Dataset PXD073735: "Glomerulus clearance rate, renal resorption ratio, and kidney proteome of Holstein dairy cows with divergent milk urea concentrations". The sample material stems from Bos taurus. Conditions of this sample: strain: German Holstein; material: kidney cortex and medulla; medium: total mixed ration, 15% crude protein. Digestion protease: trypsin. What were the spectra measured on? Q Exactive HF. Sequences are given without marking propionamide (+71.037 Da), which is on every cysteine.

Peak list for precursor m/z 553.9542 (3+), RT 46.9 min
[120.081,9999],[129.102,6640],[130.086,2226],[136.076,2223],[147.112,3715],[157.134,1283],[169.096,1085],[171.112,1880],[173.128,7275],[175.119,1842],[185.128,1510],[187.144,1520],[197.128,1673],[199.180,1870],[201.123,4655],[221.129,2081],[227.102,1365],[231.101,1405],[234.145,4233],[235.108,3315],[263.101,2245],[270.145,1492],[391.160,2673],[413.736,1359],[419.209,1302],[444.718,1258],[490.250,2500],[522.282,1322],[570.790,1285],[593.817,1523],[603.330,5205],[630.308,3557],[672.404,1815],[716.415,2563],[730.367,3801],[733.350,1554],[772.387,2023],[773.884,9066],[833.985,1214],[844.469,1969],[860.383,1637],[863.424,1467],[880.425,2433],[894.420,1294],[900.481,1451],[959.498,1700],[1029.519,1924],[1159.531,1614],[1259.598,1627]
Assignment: ISSLTEEKYDFISK - high, 99%
Mods: none; Formula: C75H118N16O26; Calculated monoisotopic mass: 1658.8403 Da; Precursor mass error: +0.3 ppm; Neutral mass: 1658.841 Da; Residues the ladder does not order: S3-L4, T5-E6, Y9-I12
Assigned peaks: 120.081 F immonium; 129.102 y1-H2O+; 130.086 y1-NH3+; 136.076 Y immonium; 147.112 y1+; 173.128 a2+; 201.123 b2+; 234.145 y2+; 235.108 internal-DF-CO; 263.101 internal-DF; 270.145 b3-H2O+; 630.308 y10++; 730.367 y12++; 772.387 y6+; 773.884 y13++; 900.481 y7+; 1029.519 y8+